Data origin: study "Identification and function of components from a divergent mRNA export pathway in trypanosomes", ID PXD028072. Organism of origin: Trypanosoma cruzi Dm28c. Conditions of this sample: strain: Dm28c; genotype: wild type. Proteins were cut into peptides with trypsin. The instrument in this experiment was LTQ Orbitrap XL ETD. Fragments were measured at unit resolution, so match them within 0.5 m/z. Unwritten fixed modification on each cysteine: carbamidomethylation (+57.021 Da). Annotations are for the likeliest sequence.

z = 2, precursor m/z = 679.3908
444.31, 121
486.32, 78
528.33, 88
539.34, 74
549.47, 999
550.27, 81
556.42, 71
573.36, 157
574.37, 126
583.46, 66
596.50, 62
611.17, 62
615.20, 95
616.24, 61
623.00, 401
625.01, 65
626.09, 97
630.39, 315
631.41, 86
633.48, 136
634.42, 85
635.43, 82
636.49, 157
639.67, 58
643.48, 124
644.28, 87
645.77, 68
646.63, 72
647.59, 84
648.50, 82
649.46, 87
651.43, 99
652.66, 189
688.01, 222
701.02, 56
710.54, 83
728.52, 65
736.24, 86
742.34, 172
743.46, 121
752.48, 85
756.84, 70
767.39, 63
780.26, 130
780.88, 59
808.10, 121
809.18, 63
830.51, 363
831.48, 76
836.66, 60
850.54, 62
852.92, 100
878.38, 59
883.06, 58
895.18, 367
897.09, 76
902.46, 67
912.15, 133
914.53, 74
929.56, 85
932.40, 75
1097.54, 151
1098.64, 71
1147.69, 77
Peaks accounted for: 444.31 is y4; 573.36 is y5; 630.39 is y6; 743.46 is y7; 830.51 is y8; 929.56 is y9; 1097.54 is y11; 549.47 is y11^2; 528.33 is b5; 728.52 is b7; 914.53 is b9; 556.42 is y5-17; 710.54 is b7-18; 767.39 is b8-18; 631.41 is y6+i; 831.48 is y8+i; 1098.64 is y11+i
Leading candidate: FLPAVSLGEPISK
Confidence: near certain, 99%
Other candidates: none
Modified residues: none | Monoisotopic mass: 1356.7653 Da | Error: +1.3 ppm | Bonds covered: 7 of 12 | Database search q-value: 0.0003 | Protein's organism: Trypanosoma cruzi | Neutral mass: 1356.767 Da | Order taken from the database: F1-L2, P3-A4, P10-K13